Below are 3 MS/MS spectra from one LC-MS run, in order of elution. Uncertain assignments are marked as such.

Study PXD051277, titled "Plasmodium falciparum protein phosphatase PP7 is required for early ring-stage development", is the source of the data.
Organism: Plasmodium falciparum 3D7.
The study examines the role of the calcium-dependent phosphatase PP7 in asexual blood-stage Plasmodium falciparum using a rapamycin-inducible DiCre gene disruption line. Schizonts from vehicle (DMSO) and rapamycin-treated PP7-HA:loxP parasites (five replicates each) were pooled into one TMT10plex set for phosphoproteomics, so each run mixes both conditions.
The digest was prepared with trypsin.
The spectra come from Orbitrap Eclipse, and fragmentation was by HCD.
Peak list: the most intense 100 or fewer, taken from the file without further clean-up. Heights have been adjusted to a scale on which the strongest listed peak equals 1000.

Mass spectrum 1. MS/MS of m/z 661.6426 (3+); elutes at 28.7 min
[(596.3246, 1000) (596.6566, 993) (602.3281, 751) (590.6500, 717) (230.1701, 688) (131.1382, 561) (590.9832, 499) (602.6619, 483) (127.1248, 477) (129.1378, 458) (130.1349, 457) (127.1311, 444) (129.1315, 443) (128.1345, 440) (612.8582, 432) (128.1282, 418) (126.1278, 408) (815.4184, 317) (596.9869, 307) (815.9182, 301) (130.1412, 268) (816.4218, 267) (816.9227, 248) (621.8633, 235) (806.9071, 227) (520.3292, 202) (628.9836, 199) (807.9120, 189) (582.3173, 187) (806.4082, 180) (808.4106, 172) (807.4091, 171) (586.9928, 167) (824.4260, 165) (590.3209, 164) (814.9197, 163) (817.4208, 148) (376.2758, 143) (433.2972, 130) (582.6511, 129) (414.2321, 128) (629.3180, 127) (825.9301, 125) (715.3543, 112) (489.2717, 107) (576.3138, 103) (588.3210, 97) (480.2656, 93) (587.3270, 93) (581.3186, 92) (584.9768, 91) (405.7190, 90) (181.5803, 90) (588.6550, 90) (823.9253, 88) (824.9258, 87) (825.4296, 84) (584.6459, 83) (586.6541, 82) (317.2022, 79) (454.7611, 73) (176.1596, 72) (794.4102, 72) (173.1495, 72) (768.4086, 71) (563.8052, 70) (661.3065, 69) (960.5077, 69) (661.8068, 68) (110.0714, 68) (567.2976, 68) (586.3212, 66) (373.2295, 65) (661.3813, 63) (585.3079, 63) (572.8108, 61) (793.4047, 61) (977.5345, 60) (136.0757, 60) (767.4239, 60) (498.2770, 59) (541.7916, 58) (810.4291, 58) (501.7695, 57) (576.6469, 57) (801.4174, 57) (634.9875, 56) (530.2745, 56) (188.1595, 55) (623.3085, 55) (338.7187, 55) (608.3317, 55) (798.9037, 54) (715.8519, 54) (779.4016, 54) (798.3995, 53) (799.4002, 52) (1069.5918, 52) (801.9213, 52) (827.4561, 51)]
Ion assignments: tag reporter at 126.1278, tag reporter at 127.1248, tag reporter at 127.1311, tag reporter at 128.1282, tag reporter at 128.1345, tag reporter at 129.1315, tag reporter at 129.1378, tag reporter at 130.1349, tag reporter at 130.1412, tag reporter at 131.1382, imm Y at 136.0757, whole tag at 230.1701, b1 at 317.2022, y4^2+ at 338.7187, y5-98^2+ at 373.2295, y1 at 376.2758, b5^2+ at 405.7190, y2 at 433.2972, y6-98^2+ at 454.7611, b2 at 480.2656, y3 at 520.3292, b3 at 567.2976, precursor-98^3+ at 628.9836, precursor-98^3+ isotope at 629.3180, b5-17 at 793.4047, b5 at 810.4291
Ranked matches:
1. (+229.16)-SYSSRS(+79.97)YS(+79.97)RSGK(+229.16)	fairly high, 95%
Intensity explained: 35%
Species: Plasmodium falciparum

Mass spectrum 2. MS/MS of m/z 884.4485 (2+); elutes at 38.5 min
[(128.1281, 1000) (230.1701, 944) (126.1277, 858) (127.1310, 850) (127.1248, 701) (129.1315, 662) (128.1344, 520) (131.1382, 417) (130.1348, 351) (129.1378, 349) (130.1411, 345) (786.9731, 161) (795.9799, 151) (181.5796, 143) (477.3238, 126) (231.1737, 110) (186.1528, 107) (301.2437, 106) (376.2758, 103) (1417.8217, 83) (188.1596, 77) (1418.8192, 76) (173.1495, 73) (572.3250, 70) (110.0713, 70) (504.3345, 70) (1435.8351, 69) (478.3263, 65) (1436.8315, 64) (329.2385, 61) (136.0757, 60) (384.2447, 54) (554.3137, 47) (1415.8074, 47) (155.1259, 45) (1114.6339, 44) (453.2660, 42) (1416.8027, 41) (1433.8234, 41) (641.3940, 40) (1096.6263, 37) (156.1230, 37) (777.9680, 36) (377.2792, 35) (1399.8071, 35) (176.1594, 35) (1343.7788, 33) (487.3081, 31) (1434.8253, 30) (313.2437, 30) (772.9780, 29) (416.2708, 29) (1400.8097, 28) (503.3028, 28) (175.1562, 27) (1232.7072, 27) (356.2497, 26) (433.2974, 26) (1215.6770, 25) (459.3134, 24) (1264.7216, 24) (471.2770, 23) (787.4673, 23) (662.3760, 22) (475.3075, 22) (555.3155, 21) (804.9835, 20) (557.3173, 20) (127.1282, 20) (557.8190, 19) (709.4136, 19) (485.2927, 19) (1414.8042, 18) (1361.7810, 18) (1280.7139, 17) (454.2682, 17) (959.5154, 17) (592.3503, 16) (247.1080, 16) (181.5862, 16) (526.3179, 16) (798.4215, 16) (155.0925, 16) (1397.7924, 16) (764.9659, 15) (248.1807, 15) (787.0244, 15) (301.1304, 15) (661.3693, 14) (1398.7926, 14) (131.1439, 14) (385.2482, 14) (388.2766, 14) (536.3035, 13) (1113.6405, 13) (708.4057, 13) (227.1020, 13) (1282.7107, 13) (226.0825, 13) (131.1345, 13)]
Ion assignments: tag reporter at 126.1277, tag reporter at 127.1248, tag reporter at 127.1282, tag reporter at 127.1310, tag reporter at 128.1281, tag reporter at 128.1344, tag reporter at 129.1315, tag reporter at 129.1378, tag reporter at 130.1348, tag reporter at 130.1411, tag reporter at 131.1345, tag reporter at 131.1382, tag reporter at 131.1439, whole tag at 230.1701, whole tag isotope at 231.1737, a2 at 356.2497, y1 at 376.2758, y1 isotope at 377.2792, b2 at 384.2447, b2 isotope at 385.2482, b3-18 at 453.2660, b3-18 isotope at 454.2682, y2-18 at 459.3134, b3 at 471.2770, y2 at 477.3238, y2 isotope at 478.3263, b4-98 at 554.3137, b4-98 isotope at 555.3155, y3 at 592.3503, y4-98 at 661.3693
Ranked matches:
1. (+229.16)-PGST(+79.97)K(+229.16)S(+79.97)DTK(+229.16)	low, 60%
2. (+229.16)-PGS(+79.97)TK(+229.16)S(+79.97)DTK(+229.16)	very low, 25%
The site of the modification is ambiguous.
Species: Plasmodium falciparum

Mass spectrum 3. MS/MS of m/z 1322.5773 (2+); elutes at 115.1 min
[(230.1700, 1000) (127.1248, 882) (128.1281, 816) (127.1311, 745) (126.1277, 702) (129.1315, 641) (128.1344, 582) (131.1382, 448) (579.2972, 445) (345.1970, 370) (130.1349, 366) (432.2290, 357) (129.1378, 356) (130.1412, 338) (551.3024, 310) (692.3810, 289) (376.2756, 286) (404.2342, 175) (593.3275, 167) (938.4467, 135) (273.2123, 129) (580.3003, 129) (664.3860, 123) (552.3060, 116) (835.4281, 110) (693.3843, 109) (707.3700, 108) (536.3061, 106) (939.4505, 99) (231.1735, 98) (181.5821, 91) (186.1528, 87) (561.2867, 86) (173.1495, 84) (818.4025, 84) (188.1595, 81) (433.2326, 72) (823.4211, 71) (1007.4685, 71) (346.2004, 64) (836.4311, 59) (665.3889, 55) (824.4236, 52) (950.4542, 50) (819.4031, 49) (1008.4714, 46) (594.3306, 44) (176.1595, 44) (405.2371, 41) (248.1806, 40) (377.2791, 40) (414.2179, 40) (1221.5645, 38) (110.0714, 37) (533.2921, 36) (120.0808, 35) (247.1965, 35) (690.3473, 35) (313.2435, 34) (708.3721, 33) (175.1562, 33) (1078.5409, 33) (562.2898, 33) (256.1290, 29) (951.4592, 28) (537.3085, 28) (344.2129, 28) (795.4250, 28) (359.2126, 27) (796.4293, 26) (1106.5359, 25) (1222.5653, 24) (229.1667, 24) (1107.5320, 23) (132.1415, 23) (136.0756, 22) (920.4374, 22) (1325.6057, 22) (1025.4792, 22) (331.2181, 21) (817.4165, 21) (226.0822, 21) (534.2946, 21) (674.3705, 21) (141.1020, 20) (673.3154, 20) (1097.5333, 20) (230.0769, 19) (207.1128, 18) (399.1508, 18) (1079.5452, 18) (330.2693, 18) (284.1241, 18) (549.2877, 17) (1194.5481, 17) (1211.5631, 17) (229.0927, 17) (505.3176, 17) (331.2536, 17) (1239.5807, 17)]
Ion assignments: imm F at 120.0808, tag reporter at 126.1277, tag reporter at 127.1248, tag reporter at 127.1311, tag reporter at 128.1281, tag reporter at 128.1344, tag reporter at 129.1315, tag reporter at 129.1378, tag reporter at 130.1349, tag reporter at 130.1412, tag reporter at 131.1382, tag reporter isotope at 132.1415, int(NN) at 229.0927, int(DN) at 230.0769, whole tag at 230.1700, whole tag isotope at 231.1735, b1 at 345.1970, b1 isotope at 346.2004, y1 at 376.2756, y1 isotope at 377.2791, a2 at 404.2342, a2 isotope at 405.2371, b2-18 at 414.2179, b2 at 432.2290, b2 isotope at 433.2326, y2 at 536.3061, y2 isotope at 537.3085, a3 at 551.3024, a3 isotope at 552.3060, b3-18 at 561.2867, b3-18 isotope at 562.2898, b3 at 579.2972, b3 isotope at 580.3003, y3 at 593.3275, y3 isotope at 594.3306, a4 at 664.3860, a4 isotope at 665.3889, b4-18 at 674.3705, y4-17 at 690.3473, b4 at 692.3810, b4 isotope at 693.3843, y4 at 707.3700, y4 isotope at 708.3721, a5 at 795.4250, a5 isotope at 796.4293, y5-17 at 818.4025, y5-17 isotope at 819.4031, b5 at 823.4211, b5 isotope at 824.4236, y5 at 835.4281, y5 isotope at 836.4311, b6-18 at 920.4374, b6 at 938.4467, b6 isotope at 939.4505, y6 at 950.4542, y6 isotope at 951.4592, b7-98 at 1007.4685, b7-98 isotope at 1008.4714, y7 at 1097.5333, b8-98 at 1106.5359, b8-98 isotope at 1107.5320, y8-17 at 1194.5481, y8 at 1211.5631, b9-98 at 1221.5645, b9-98 isotope at 1222.5653, y9 at 1325.6057
Ranked matches:
1. (+229.16)-DSFLMDS(+79.97)VDNNFDQNGC(+57.02)K(+229.16)	high, 99%
Intensity explained: 91%
Species: Plasmodium falciparum